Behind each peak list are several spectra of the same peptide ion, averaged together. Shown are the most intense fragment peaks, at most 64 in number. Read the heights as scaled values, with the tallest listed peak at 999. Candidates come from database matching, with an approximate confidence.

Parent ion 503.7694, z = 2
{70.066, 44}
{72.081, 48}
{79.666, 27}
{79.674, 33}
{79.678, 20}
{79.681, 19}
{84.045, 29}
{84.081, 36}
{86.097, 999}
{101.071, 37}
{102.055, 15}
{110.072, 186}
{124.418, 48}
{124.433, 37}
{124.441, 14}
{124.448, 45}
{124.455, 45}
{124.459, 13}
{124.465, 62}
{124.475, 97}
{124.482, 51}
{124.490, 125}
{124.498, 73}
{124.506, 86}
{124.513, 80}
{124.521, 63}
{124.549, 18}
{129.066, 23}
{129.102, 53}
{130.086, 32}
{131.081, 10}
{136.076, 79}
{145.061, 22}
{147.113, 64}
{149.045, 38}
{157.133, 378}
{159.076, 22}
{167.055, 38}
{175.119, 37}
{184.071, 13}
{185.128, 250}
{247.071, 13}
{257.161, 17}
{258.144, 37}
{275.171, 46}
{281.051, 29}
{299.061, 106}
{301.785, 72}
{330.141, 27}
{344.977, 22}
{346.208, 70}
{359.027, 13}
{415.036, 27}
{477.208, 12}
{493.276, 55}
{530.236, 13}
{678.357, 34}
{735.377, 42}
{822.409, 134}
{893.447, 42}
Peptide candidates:
#1 IASGGQFAQK: very strong
Modifications: none
Backbone bonds with an ion: 8 of 9
Fragment ions: immonium Q-NH3 (84.045); immonium K-NH3 (84.081); immonium L/I (86.097); immonium Q (101.071); y1-H2O (129.102); y1-NH3 (130.086); internal AS-CO (131.081); internal SG (145.061); y1 (147.113); a2 (157.133); internal AS (159.076); b2 (185.128); y2-H2O (257.161); y2-NH3 (258.144); y2 (275.171); internal SGGQ (330.141); y3 (346.208); y4 (493.276); y6 (678.357); y7 (735.377); y8 (822.409); y9 (893.447)

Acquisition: Sample from Escherichia coli. The spectra were recorded with HCD fragmentation.